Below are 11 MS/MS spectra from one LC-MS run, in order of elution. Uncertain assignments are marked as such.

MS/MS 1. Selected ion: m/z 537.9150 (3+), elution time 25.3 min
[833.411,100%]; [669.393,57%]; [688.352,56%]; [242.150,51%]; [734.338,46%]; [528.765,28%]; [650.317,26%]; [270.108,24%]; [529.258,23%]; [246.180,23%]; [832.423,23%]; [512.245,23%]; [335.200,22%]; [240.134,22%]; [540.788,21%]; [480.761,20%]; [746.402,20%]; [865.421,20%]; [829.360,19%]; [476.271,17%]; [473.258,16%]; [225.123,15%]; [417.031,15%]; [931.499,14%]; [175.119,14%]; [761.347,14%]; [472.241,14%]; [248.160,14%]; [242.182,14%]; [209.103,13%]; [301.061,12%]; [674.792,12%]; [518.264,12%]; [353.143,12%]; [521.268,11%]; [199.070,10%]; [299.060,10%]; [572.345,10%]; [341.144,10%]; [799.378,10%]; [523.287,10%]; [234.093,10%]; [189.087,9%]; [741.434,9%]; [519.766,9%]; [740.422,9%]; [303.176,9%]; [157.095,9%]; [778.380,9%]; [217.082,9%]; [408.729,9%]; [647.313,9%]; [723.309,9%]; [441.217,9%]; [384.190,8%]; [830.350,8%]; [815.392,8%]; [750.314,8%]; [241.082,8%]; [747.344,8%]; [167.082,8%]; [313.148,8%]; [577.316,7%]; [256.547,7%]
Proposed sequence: LKSEC[Carbamidomethyl]ESQEC[Carbamidomethyl]ITK
ID confidence: 90%
Peak labels: 248.160 [y2] | 521.268 [y4] | 650.317 [y5] | 778.380 [y6] | 865.421 [y7] | 242.182 [b2] | 747.344 [b6] | 761.347 [y6-NH3]

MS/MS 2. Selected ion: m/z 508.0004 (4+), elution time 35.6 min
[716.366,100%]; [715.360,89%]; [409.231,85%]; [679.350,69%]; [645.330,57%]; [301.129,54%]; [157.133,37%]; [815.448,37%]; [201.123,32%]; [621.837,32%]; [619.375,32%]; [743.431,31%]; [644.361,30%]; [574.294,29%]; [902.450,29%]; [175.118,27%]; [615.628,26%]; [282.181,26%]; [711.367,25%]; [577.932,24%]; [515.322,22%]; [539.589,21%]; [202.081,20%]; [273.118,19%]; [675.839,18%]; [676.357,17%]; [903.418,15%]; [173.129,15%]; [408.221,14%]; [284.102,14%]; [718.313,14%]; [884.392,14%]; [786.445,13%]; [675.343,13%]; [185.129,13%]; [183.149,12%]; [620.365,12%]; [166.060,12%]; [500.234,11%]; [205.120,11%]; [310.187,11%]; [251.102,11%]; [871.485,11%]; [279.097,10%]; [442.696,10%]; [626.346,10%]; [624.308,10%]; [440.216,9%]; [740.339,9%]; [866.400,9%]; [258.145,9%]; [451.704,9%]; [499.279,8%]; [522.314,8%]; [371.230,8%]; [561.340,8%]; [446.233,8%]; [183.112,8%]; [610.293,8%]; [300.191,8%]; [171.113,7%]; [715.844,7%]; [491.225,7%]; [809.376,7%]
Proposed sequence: ALLDGESHHAAGGHDTALTR
ID confidence: 80%
Peak labels: 175.118 [y1] | 561.340 [y5] | 676.357 [y6] | 715.844 [y14^2] | 539.589 [y16^3] | 866.400 [y17^2] | 577.932 [y17^3] | 615.628 [y18^3] | 185.129 [b2] | 157.133 [a2]

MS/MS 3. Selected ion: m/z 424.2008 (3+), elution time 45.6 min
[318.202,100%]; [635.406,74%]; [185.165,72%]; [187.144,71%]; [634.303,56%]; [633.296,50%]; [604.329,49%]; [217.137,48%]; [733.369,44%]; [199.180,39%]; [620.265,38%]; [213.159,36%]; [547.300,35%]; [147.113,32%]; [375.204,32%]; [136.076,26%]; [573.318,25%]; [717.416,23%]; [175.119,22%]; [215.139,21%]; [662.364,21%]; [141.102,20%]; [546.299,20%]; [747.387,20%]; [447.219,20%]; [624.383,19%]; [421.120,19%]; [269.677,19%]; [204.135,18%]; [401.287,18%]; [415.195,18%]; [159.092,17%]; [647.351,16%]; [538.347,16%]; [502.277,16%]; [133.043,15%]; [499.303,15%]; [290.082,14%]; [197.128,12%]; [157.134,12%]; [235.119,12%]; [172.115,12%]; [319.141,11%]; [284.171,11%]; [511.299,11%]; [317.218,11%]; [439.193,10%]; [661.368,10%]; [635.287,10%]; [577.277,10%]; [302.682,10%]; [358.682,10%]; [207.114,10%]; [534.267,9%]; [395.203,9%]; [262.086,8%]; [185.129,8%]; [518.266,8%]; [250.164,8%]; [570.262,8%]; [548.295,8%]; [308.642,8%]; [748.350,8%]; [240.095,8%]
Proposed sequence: C[Carbamidomethyl]EMPELVQHK
ID confidence: 90%
Peak labels: 147.113 [y1] | 284.171 [y2] | 511.299 [y4] | 624.383 [y5] | 290.082 [b2] | 421.120 [b3] | 395.203 [y3-NH3] | 133.043 [a1] | 262.086 [a2]

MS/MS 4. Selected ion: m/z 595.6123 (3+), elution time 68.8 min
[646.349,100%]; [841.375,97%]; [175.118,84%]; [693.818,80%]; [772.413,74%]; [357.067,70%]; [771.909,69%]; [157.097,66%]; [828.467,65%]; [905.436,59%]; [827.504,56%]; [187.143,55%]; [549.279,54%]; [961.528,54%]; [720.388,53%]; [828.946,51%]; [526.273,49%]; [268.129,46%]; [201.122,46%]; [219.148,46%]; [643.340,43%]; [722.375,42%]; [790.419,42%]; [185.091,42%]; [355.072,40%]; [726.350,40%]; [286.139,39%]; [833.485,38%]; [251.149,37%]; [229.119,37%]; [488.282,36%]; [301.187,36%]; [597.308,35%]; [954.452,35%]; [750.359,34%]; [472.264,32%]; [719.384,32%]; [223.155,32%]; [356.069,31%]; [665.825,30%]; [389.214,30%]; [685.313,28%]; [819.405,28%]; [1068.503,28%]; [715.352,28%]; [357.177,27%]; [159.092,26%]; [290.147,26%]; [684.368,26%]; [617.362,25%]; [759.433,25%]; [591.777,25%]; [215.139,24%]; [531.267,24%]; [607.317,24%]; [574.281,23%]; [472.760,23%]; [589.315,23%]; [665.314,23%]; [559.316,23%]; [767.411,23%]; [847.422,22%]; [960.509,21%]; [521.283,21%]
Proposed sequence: GPHVSAPSM[Oxidation]DFNVEGPK
ID confidence: 90%
Peak labels: 301.187 [y3] | 643.340 [y6] | 905.436 [y8] | 549.279 [b6] | 531.267 [b6-H2O] | 715.352 [b8-H2O] | 521.283 [a6] | 574.281 [precursor-CH4SO^3]
Another precursor seems to contribute: SPTIGFNNLDEAHVDR [z=3] - 175.118 [y1] | 185.091 [b2] | 286.139 [b3] | 290.147 [y2] | 389.214 [y3] | 526.273 [y4] | 597.308 [y5] | 726.350 [y6] | 841.375 [y7] | 1068.503 [y9]

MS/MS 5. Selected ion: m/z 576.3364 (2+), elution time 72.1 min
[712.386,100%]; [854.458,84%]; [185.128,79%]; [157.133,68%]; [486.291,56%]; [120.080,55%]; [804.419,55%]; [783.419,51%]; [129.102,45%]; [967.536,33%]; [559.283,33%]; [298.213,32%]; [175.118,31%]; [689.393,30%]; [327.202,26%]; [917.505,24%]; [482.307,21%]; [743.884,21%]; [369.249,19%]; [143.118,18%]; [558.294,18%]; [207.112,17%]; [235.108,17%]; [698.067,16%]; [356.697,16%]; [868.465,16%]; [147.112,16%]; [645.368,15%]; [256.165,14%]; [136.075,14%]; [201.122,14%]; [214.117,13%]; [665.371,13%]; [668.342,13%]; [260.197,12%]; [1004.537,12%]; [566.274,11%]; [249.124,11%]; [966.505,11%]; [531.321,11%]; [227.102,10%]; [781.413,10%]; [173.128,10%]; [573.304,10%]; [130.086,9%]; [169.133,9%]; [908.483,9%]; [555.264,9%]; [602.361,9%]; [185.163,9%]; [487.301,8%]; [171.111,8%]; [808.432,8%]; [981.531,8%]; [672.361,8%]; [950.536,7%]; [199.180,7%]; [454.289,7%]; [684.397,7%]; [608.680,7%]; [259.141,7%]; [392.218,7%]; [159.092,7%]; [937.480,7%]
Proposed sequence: ALIAAPEPELK
ID confidence: 99%
Peak labels: 147.112 [y1] | 260.197 [y2] | 486.291 [y4] | 712.386 [y6] | 356.697 [y6^2] | 783.419 [y7] | 392.218 [y7^2] | 854.458 [y8] | 967.536 [y9] | 185.128 [b2] | 298.213 [b3] | 369.249 [b4] | 129.102 [y1-H2O] | 130.086 [y1-NH3] | 157.133 [a2] | 227.102 [PE internal] | 256.165 [IAA internal]

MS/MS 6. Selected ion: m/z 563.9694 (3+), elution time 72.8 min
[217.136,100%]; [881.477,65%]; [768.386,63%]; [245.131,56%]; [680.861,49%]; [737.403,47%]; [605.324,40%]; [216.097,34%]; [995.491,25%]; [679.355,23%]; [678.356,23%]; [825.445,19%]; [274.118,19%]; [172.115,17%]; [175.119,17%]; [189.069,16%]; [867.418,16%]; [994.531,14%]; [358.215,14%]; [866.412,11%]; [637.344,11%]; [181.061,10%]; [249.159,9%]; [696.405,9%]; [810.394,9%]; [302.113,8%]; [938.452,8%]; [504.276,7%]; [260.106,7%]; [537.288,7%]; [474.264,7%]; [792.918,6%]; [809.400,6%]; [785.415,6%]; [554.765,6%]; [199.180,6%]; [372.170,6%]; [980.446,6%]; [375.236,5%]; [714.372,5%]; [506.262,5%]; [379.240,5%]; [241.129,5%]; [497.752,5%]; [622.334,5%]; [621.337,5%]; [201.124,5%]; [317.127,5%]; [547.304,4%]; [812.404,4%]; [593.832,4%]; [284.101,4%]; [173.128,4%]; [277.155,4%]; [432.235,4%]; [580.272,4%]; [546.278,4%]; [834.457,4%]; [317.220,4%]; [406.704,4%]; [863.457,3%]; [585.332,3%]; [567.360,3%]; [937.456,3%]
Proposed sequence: SQISSINSDIEALRR with an M+1 precursor
ID confidence: 90%
Peak labels: 175.119 [y1] | 379.240 [y6^2] | 537.288 [y9^2] | 593.832 [y10^2] | 637.344 [y11^2] | 680.861 [y12^2] | 737.403 [y13^2] | 216.097 [b2] | 792.918 [y14-NH3^2]
Another precursor seems to contribute: MGAGMGFGLER [z=2] - 189.069 [b2] | 260.106 [b3] | 317.127 [b4] | 474.264 [y4] | 621.337 [y5] | 678.356 [y6] | 809.400 [y7] | 866.412 [y8] | 937.456 [y9]

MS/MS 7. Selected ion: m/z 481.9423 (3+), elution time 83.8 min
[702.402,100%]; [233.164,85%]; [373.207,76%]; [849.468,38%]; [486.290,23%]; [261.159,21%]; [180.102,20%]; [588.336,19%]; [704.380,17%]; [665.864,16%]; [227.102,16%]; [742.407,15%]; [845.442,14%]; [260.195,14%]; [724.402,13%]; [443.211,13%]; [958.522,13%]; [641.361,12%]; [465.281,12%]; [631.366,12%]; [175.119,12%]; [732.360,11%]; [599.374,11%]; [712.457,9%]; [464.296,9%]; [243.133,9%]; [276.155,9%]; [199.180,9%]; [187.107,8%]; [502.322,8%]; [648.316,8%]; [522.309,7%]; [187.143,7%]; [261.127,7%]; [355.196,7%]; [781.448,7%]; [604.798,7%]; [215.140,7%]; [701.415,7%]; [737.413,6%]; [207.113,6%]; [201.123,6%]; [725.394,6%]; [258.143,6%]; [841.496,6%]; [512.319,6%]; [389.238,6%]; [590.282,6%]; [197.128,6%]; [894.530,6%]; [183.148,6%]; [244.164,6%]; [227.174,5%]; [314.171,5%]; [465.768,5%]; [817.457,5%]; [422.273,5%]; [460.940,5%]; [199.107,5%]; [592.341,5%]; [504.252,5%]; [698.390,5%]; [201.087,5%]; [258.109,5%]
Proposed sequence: LM[Oxidation]DKVELLLPEK
ID confidence: 99%
Peak labels: 276.155 [y2] | 373.207 [y3] | 187.107 [y3^2] | 486.290 [y4] | 599.374 [y5] | 712.457 [y6] | 841.496 [y7] | 592.341 [y10^2] | 665.864 [y11^2] | 261.127 [b2] | 504.252 [b4] | 732.360 [b6] | 845.442 [b7] | 958.522 [b8] | 258.143 [y2-H2O] | 355.196 [y3-H2O] | 197.128 [b2-CH4SO] | 781.448 [b7-CH4SO] | 894.530 [b8-CH4SO]
Another precursor seems to contribute: IRLEETLEQLAK [z=3] - 512.319 [b4] | 588.336 [y5] | 641.361 [b5] | 701.415 [y6] | 742.407 [b6]

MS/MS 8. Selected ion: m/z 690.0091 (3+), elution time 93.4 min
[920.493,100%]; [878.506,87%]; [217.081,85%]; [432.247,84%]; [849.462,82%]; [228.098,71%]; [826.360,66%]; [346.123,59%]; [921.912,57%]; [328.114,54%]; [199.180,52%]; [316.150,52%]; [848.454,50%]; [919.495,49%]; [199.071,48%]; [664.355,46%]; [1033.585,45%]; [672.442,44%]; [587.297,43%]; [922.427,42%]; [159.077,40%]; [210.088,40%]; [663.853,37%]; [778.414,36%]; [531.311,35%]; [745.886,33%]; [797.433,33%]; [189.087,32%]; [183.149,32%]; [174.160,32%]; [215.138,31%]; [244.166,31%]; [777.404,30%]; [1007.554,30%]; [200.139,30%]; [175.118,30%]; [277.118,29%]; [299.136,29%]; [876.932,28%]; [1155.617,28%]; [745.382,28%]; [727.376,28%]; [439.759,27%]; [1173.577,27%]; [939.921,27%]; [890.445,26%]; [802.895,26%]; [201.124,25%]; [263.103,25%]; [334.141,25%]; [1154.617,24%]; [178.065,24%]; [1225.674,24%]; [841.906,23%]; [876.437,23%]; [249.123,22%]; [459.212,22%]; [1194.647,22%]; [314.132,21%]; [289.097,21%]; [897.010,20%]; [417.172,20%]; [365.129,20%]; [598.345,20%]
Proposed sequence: ASSAFDYTAFEPHIVPSTK
ID confidence: 90%
Peak labels: 432.247 [y4] | 531.311 [y5] | 878.506 [y8] | 439.759 [y8^2] | 1007.554 [y9] | 1154.617 [y10] | 1225.674 [y11] | 663.853 [y12^2] | 745.382 [y13^2] | 802.895 [y14^2] | 876.437 [y15^2] | 159.077 [b2] | 228.098 [b3-H2O] | 299.136 [b4-H2O] | 334.141 [AFD internal] | 664.355 [y12^2+i] | 745.886 [y13^2+i] | 876.932 [y15^2+i] | 1155.617 [y10+i]

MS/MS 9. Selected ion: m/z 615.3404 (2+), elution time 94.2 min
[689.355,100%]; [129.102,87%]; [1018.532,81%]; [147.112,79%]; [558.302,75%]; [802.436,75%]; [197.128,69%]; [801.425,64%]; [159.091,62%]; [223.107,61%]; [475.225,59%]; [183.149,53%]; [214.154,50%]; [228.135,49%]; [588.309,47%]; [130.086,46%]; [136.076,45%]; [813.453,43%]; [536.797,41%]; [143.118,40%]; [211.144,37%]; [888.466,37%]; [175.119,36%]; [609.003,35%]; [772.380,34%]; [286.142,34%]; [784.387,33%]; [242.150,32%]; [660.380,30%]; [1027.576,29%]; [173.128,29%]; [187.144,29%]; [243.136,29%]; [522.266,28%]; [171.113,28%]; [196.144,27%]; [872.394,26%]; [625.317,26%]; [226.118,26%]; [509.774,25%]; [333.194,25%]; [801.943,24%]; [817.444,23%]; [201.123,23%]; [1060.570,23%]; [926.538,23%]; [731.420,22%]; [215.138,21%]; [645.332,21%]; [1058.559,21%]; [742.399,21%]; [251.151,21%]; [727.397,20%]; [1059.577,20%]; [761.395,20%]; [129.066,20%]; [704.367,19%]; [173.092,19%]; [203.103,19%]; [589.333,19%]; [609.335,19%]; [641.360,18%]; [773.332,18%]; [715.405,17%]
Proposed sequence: TTTLATSIFFK
ID confidence: 90%
Peak labels: 147.112 [y1] | 641.360 [y5] | 742.399 [y6] | 813.453 [y7] | 926.538 [y8] | 1027.576 [y9] | 203.103 [b2] | 129.102 [y1-H2O] | 130.086 [y1-NH3] | 286.142 [b3-H2O]

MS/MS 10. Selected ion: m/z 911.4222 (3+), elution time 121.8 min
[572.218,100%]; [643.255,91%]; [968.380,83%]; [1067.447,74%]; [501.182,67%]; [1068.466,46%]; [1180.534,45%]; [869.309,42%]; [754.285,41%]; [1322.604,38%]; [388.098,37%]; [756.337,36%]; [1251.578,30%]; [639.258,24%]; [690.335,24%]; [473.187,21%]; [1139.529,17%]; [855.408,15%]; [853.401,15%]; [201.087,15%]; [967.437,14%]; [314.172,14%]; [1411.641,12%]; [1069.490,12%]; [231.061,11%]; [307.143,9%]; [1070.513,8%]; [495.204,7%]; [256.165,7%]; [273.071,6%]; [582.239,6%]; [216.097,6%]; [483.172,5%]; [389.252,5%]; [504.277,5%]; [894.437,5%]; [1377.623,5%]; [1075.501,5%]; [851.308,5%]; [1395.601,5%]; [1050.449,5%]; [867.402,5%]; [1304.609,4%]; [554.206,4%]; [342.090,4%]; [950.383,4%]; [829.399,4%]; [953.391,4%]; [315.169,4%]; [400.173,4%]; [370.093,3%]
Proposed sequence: AEILSNWNM[Oxidation]FVGSQATNYGEDLTR
ID confidence: 90%
Peak labels: 389.252 [y3] | 504.277 [y4] | 690.335 [y6] | 853.401 [y7] | 967.437 [y8] | 1139.529 [y10] | 1411.641 [y13] | 829.399 [y15^2] | 201.087 [b2] | 314.172 [b3] | 1075.501 [b9] | 1322.604 [y23-NH3^2] | 1304.609 [b11-NH3]

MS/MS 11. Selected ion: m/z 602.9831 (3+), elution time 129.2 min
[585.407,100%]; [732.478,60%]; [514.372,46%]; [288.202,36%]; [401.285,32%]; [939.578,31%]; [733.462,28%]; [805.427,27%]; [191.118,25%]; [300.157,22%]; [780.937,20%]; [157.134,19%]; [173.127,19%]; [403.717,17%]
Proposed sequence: LADPGSFDSNAFALLLR
ID confidence: 90%
Peak labels: 288.202 [y2] | 401.285 [y3] | 514.372 [y4] | 585.407 [y5] | 732.478 [y6] | 300.157 [b3] | 157.134 [a2]

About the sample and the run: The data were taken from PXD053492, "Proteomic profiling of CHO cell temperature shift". Material from Cricetulus griseus was analysed. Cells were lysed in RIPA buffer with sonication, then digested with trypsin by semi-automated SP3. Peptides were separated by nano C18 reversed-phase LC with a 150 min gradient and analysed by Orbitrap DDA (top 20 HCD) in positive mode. The sample: strain: CHO-K1 (monoclonal antibody producing); material: cells; medium: SFM-II; treatment: 37 °C (no shift). The proteins were cleaved with trypsin. MS instrument: Orbitrap Eclipse | fragmentation: HCD.